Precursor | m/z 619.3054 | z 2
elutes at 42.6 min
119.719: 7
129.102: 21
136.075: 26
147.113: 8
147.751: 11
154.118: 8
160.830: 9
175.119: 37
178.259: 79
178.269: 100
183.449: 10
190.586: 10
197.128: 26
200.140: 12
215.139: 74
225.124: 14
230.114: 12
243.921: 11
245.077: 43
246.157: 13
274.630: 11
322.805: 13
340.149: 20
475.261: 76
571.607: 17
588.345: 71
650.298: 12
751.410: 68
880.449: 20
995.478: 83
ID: EIDEYITQAR
Certainty: 99%
Alternatives: none
Molecular formula: C53H84N14O20 | Theoretical neutral mass: 1236.5986 Da | Error: -1.9 ppm | Backbone bonds with an ion: 7 of 9 | Stretches of unproven order: E1-I2, T7-Q8
Fragment assignments:
Y immonium: 136.075
y1: 175.119
a2: 215.139
b2-H2O: 225.124
internal-TQ: 230.114
internal-DE: 245.077
y2: 246.157
b3-H2O: 340.149
y4: 475.261
y5: 588.345
y6: 751.410
y7: 880.449
y8: 995.478

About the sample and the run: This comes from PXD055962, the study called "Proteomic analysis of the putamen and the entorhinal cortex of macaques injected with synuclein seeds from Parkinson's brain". Experimental condition: organism: Papio (baboon). Digested with trypsin. Data were collected with HCD fragmentation on Orbitrap Fusion Lumos.